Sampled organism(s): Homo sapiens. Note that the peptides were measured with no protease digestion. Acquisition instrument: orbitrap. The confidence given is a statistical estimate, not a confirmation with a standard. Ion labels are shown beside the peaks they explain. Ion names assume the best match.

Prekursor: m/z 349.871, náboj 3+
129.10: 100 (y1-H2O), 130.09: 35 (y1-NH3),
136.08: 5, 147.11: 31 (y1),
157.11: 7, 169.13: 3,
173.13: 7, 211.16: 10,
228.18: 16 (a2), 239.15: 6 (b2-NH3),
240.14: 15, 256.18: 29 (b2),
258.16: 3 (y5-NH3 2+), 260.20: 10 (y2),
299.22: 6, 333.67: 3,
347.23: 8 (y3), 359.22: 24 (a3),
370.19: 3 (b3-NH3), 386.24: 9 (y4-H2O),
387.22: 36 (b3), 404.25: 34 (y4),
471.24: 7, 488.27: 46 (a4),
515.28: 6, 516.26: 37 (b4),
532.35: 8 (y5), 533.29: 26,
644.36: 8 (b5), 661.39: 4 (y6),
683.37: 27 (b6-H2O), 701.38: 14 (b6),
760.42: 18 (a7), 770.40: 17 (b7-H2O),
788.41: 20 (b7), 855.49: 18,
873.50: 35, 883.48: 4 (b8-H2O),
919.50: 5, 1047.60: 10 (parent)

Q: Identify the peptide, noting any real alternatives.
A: RVMEKGSLK [secure, 99%]

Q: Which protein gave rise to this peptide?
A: Tyrosine-protein phosphatase non-receptor type 1 (PTPN1, P18031), residues 112 to 120.

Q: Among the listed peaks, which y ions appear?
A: y1, y2, y3, y4, y5 and y6.

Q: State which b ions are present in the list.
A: b2, b3, b4, b5, b6 and b7.

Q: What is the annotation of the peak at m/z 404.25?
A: The peak at m/z 404.25 is the ion y4, which here means the last 4 residues (GSLK), charge 1+.